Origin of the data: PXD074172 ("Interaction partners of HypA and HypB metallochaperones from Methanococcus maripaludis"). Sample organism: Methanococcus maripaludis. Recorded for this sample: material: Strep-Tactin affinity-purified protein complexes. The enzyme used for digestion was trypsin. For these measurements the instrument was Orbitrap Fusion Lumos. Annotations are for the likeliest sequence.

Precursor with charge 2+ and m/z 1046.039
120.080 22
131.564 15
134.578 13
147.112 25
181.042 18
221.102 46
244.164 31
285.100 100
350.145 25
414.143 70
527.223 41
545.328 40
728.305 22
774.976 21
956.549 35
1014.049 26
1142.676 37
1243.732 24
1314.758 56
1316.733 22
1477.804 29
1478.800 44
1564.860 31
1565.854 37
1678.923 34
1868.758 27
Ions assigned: [(147.112, "y1"), (545.328, "y5"), (1142.676, "y11"), (1243.732, "y12"), (1314.758, "y13"), (1477.804, "y14"), (1564.860, "y15"), (285.100, "b2"), (414.143, "b3"), (527.223, "b4"), (221.102, "b2-64"), (350.145, "b3-64"), (1478.800, "y14+i"), (1565.854, "y15+i")]
Likeliest peptide: M[Oxidation]HELSYATSVLNAILDAVK
Assignment confidence: almost certain
Other contenders: -
Calculated mass: 2090.0718 Da
Explained intensity: 68%
Backbone bonds with an ion: 9 of 18
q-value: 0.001
Residues whose order the peaks leave open: M1-H2, S9-I14, L15-V18